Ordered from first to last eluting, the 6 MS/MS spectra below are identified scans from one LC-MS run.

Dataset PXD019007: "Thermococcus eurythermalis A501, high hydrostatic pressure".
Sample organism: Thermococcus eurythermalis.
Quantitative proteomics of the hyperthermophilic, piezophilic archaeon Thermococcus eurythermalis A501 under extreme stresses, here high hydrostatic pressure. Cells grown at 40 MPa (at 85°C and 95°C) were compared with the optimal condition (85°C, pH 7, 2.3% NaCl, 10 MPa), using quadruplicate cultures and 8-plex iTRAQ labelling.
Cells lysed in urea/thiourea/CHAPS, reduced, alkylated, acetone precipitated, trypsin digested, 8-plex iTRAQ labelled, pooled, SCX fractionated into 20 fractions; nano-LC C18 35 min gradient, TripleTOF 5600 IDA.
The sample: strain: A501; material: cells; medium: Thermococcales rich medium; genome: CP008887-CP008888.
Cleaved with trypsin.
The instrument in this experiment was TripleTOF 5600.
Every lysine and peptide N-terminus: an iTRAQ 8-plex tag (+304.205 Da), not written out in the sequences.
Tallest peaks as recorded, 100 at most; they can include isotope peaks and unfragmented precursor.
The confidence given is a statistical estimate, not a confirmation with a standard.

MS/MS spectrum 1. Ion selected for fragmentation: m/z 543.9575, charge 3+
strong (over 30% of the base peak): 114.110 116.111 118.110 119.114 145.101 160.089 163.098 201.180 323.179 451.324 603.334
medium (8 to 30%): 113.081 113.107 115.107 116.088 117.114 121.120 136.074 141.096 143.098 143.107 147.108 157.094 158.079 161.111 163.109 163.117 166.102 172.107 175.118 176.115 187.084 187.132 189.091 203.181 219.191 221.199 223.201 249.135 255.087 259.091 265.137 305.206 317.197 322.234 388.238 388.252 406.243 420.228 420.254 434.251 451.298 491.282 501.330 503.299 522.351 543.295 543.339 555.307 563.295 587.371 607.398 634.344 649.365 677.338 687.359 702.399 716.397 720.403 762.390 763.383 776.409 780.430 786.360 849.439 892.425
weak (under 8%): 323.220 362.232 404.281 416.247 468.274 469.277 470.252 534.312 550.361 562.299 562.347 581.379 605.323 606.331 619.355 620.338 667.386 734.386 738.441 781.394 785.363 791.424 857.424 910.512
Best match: EEAEEMGVK (fairly confident)
Identified fragments: 451.324: y1, 607.398: y3, 738.441: y4, 434.251: b1, 563.295: b2, 634.344: b3, 763.383: b4, 892.425: b5, 113.107: reporter ion, 114.110: reporter ion, 115.107: reporter ion, 116.111: reporter ion, 117.114: reporter ion, 118.110: reporter ion, 119.114: reporter ion, 121.120: reporter ion

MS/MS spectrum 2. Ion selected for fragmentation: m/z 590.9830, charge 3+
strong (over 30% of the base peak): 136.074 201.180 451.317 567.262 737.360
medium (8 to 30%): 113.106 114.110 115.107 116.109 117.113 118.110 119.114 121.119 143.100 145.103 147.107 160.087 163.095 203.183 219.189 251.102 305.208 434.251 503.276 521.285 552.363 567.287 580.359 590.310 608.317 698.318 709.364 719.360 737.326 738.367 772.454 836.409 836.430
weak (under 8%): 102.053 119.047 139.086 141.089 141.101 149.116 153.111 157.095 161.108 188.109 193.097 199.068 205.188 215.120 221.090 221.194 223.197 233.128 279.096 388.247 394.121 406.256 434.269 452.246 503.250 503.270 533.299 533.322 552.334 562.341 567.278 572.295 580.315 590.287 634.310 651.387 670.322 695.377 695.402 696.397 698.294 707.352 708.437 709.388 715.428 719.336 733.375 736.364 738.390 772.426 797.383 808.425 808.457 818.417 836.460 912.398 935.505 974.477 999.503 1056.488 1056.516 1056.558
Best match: ESSEVYGYTK (confident)
Identified fragments: 451.317: y1, 552.363: y2, 715.428: y3, 772.454: y4, 935.505: y5, 434.251: b1, 521.285: b2, 608.317: b3, 737.360: b4, 836.430: b5, 999.503: b6, 1056.516: b7, 503.276: b2-H2O, 719.360: b4-H2O, 818.417: b5-H2O, 406.256: a1, 580.315: a3, 709.364: a4, 193.097: int. YG-CO, 221.090: int. YG, 136.074: imm(Y), 113.106: reporter ion, 114.110: reporter ion, 115.107: reporter ion, 116.109: reporter ion, 117.113: reporter ion, 118.110: reporter ion, 119.114: reporter ion, 121.119: reporter ion, 738.367: b4 13C

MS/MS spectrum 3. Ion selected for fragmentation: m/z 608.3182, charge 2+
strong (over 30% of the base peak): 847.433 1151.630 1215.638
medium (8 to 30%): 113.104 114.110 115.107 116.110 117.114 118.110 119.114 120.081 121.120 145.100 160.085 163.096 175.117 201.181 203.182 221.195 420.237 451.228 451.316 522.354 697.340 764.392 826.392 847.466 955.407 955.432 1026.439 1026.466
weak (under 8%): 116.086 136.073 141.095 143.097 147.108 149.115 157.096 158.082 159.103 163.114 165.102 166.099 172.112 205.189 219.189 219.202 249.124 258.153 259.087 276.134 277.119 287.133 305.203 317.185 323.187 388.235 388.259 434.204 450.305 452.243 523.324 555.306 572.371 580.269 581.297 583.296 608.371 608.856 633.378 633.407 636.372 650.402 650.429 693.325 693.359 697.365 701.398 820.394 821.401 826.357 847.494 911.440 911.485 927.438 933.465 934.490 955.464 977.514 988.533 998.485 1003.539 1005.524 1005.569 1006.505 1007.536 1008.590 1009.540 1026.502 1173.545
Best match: M[+15.9949]AIEFER (fairly confident)
Identified fragments: 175.117: y1, 451.228: y3, 580.269: y4, 693.359: y5, 764.392: y6, 452.243: b1, 636.372: b3, 287.133: y2-NH3, 434.204: y3-NH3, 572.371: b3-CH4SO, 977.514: b6-CH4SO, 113.104: reporter ion, 114.110: reporter ion, 115.107: reporter ion, 116.110: reporter ion, 117.114: reporter ion, 118.110: reporter ion, 119.114: reporter ion, 121.120: reporter ion

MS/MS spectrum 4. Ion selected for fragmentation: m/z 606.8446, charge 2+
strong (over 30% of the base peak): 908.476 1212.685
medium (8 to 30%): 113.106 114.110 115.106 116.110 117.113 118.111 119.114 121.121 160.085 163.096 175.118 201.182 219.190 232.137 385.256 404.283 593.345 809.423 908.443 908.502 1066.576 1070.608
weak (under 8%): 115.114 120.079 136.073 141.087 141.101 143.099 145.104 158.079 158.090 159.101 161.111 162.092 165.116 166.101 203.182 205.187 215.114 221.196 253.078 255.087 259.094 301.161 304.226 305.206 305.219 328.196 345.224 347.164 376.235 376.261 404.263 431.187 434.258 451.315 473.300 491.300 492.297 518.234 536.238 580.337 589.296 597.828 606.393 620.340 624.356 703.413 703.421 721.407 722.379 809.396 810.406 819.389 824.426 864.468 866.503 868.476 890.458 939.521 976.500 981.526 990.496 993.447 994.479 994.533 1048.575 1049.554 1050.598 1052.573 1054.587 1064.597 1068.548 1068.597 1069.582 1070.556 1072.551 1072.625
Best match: VSETFAVR (fairly confident)
Identified fragments: 175.118: y1, 345.224: y3, 492.297: y4, 593.345: y5, 722.379: y6, 809.423: y7, 404.283: b1, 721.407: b4, 868.476: b5, 939.521: b6, 158.090: y1-NH3, 328.196: y3-NH3, 473.300: b2-H2O, 113.106: reporter ion, 114.110: reporter ion, 115.106: reporter ion, 115.114: reporter ion, 116.110: reporter ion, 117.113: reporter ion, 118.111: reporter ion, 119.114: reporter ion, 121.121: reporter ion

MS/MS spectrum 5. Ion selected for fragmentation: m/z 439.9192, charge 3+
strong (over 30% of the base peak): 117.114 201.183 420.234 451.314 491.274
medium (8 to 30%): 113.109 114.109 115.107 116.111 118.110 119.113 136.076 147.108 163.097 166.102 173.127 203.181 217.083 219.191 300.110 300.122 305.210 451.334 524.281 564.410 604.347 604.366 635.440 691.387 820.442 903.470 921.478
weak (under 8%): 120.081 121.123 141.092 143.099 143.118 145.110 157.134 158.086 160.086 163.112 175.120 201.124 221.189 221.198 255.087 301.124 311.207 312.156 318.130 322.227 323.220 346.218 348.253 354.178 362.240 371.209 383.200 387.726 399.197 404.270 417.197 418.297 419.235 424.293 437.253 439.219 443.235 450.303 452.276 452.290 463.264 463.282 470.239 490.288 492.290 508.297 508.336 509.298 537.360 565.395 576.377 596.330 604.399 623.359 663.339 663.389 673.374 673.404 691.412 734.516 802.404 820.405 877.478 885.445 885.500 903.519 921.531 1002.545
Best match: FGSVVSYVR (fairly confident)
Identified fragments: 175.120: y1, 437.253: y3, 524.281: y4, 623.359: y5, 452.276: b1, 596.330: b3, 424.293: a1, 136.076: imm(Y), 113.109: reporter ion, 114.109: reporter ion, 115.107: reporter ion, 116.111: reporter ion, 117.114: reporter ion, 118.110: reporter ion, 119.113: reporter ion, 121.123: reporter ion

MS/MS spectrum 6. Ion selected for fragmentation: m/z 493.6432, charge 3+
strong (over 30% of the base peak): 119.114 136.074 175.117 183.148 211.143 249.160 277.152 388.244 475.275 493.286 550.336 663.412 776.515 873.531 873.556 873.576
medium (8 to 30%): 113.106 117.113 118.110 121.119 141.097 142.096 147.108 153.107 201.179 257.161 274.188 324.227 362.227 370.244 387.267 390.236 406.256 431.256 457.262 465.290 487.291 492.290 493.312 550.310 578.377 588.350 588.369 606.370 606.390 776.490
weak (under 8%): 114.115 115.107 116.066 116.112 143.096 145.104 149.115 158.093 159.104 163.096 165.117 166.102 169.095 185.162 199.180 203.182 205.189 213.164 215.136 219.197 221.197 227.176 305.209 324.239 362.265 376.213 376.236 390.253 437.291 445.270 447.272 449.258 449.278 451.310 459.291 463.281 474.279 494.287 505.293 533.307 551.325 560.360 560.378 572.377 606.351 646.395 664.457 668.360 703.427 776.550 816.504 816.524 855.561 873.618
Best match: TSIPLLYIVR (confident)
Identified fragments: 175.117: y1, 274.188: y2, 387.267: y3, 550.336: y4, 663.412: y5, 776.490: y6, 873.556: y7, 406.256: b1, 606.370: b3, 703.427: b4, 816.504: b5, 158.093: y1-NH3, 257.161: y2-NH3, 370.244: y3-NH3, 533.307: y4-NH3, 646.395: y5-NH3, 475.275: b2-H2O, 588.369: b3-H2O, 465.290: a2, 578.377: a3, 183.148: int. IP-CO, 211.143: int. IP, 277.152: int. LY, 324.227: int. IPL, 390.236: int. LLY, 136.074: imm(Y), 305.209: whole tag, 113.106: reporter ion, 114.115: reporter ion, 115.107: reporter ion, 116.112: reporter ion, 117.113: reporter ion, 118.110: reporter ion, 119.114: reporter ion, 121.119: reporter ion